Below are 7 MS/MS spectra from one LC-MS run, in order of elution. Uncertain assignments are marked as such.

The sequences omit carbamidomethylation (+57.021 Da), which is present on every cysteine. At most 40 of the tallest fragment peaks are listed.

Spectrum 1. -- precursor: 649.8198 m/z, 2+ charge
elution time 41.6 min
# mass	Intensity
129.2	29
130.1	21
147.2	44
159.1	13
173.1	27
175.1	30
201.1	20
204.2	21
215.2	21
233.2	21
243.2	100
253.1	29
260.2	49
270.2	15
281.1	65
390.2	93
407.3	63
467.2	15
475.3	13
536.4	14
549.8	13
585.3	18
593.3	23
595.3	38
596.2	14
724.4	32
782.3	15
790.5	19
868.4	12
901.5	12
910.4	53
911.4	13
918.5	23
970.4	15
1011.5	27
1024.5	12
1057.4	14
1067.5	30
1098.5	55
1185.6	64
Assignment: LSSTWEGIQAGK plus a sodium ion in place of a proton (+21.982 Da), site not determined
Probability correct: 0.90
Neutral mass: 1297.625 Da
Peaks accounted for:
m/z 147.2: y1
m/z 159.1: imm. W
m/z 173.1: a2
m/z 201.1: b2
m/z 204.2: y2
m/z 260.2: a3
m/z 270.2: b3-H2O
m/z 549.8: y10 2+
m/z 593.3: y11 2+
m/z 724.4: y7
m/z 868.4: a8
m/z 910.4: y8
m/z 911.4: y8 isotope
m/z 1011.5: y9
m/z 1024.5: b9
m/z 1067.5: a10
m/z 1098.5: y10
m/z 1185.6: y11

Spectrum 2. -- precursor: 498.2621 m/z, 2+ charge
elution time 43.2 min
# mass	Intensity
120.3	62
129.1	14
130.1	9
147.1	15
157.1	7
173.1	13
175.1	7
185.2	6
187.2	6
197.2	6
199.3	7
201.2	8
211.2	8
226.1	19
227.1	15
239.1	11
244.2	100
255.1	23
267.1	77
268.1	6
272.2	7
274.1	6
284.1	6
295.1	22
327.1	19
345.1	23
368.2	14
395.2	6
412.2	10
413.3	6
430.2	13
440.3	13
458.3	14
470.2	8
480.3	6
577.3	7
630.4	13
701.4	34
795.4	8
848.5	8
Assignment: FFAGDTIPK
Probability correct: 0.98
Modifications: none
Cleavages seen: 6 of 8
Neutral mass: 994.510 Da
Termini: one end was not made by the enzyme
Peaks accounted for:
m/z 129.1: y1-H2O
m/z 147.1: y1
m/z 226.1: y2-H2O
m/z 244.2: y2
m/z 267.1: a2
m/z 295.1: b2
m/z 395.2: a4
m/z 440.3: y4-H2O
m/z 458.3: y4
m/z 630.4: y6
m/z 701.4: y7
m/z 848.5: y8

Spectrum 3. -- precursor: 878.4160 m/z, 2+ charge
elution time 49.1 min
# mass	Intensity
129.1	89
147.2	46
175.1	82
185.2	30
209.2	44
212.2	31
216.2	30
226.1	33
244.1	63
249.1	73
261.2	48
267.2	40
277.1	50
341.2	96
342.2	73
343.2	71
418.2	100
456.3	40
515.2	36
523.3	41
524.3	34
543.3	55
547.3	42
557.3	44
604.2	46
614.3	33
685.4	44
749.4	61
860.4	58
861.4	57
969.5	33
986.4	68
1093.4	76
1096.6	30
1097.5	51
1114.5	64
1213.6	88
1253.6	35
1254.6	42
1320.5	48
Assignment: FEEHVQSVDIAAFNK with a sodium ion in place of a proton (+21.982 Da) (unlocalised)
Probability correct: 0.90
Neutral mass: 1754.817 Da
Peaks accounted for:
m/z 129.1: y1-H2O
m/z 147.2: y1
m/z 249.1: a2
m/z 261.2: y2
m/z 277.1: b2
m/z 515.2: a4
m/z 543.3: b4
m/z 547.3: b9 2+
m/z 614.3: a5
m/z 986.4: y9
m/z 1093.4: b9
m/z 1096.6: y10-H2O
m/z 1114.5: y10
m/z 1213.6: y11

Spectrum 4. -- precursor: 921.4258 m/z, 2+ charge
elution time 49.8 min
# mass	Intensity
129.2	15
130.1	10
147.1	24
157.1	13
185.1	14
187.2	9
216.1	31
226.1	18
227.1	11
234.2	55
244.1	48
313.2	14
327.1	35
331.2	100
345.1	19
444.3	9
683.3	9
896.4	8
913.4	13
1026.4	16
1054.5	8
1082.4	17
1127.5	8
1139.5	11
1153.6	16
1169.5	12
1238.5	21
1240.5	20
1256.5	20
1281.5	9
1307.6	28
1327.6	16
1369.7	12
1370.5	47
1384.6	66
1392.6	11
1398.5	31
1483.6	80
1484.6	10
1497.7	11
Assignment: unknown
Neutral mass: 1840.837 Da

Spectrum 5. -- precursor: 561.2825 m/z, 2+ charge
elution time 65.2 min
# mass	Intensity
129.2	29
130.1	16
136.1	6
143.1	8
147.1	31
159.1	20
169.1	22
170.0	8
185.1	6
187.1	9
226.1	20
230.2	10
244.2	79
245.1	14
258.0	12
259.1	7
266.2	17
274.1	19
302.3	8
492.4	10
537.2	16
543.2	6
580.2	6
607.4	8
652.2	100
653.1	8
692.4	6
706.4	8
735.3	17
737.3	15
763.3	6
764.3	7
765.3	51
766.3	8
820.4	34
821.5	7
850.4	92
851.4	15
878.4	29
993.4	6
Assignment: DWNVDLIPK with a sodium ion in place of a proton (+21.982 Da); the site is not settled
Probability correct: 0.90
Neutral mass: 1120.550 Da
Peaks accounted for:
m/z 129.2: y1-H2O
m/z 147.1: y1
m/z 159.1: imm. W
m/z 226.1: y2-H2O
m/z 244.2: y2
m/z 274.1: a2
m/z 302.3: b2
m/z 607.4: y5
m/z 652.2: b5
m/z 653.1: b5 isotope
m/z 706.4: y6
m/z 737.3: a6
m/z 765.3: b6
m/z 766.3: b6 isotope
m/z 820.4: y7
m/z 821.5: y7 isotope
m/z 850.4: a7
m/z 878.4: b7

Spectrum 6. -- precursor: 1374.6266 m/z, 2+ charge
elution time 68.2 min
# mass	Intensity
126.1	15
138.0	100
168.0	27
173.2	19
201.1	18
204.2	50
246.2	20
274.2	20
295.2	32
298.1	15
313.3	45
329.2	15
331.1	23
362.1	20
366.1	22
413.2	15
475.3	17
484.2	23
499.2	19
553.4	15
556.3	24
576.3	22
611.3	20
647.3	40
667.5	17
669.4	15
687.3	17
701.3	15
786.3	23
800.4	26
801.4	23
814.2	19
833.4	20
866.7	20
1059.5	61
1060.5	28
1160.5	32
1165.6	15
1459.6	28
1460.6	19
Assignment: SLQPSQWGMLCPSDTPEGEACGLVK at M+1
Probability correct: 0.90
Modifications: only the fixed ones
Cleavages seen: 9 of 24
Neutral mass: 2747.239 Da (M+1 peak)
Peaks accounted for:
m/z 173.2: a2
m/z 201.1: b2
m/z 246.2: y2
m/z 329.2: b3
m/z 576.3: y5
m/z 647.3: y6
m/z 833.4: y8
m/z 1059.5: y10
m/z 1060.5: y10 isotope
m/z 1160.5: y11
m/z 1459.6: y14
m/z 1460.6: y14 isotope

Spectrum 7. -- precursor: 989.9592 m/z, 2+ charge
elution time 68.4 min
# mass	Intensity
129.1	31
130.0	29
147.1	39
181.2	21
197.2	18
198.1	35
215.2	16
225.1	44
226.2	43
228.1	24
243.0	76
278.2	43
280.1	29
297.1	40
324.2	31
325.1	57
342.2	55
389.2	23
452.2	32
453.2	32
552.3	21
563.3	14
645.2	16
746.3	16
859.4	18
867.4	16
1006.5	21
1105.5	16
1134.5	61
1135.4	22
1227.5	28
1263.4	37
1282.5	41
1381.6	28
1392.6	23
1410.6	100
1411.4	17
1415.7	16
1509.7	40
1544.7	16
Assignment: QNVQVFEFQLTSEEMK and a sodium ion in place of a proton (+21.982 Da), position not fixed by the fragments
Probability correct: 0.90
Neutral mass: 1977.904 Da
Peaks accounted for:
m/z 129.1: y1-H2O
m/z 147.1: y1
m/z 215.2: a2
m/z 225.1: b2-H2O
m/z 243.0: b2
m/z 278.2: y2
m/z 324.2: b3-H2O
m/z 325.1: b3-NH3
m/z 342.2: b3
m/z 389.2: y3-H2O
m/z 452.2: b4-H2O
m/z 453.2: b4-NH3
m/z 552.3: b5-NH3
m/z 746.3: y12-H2O 2+
m/z 867.4: b7
m/z 1227.5: a10
m/z 1263.4: y10
m/z 1392.6: y11-H2O
m/z 1410.6: y11
m/z 1411.4: y11 isotope
m/z 1415.7: a12
m/z 1509.7: y12
m/z 1544.7: a13

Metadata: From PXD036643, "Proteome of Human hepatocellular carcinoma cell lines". The sample originates from Homo sapiens. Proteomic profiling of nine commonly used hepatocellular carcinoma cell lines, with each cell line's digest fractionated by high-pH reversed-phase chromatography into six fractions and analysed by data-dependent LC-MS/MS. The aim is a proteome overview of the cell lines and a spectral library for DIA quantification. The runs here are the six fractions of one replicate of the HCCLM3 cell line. Cells lysed in T-PER with sonication, FASP trypsin digestion, high-pH reversed-phase tip fractionation into six fractions; nanoLC C18 80-min gradient on Orbitrap Fusion Lumos, DDA with HCD and ion-trap MS2. Experimental condition: run type: fraction series; strain: HCCLM3; material: cultured cells; health: hepatocellular carcinoma; medium: DMEM with 10% fetal bovine serum; extract: whole-cell lysate tryptic peptides, high-pH reversed-phase fractionated; fraction: 4. Cleavage enzyme: trypsin. Fragmentation: HCD. Expect fragment mass errors of up to 0.5 m/z.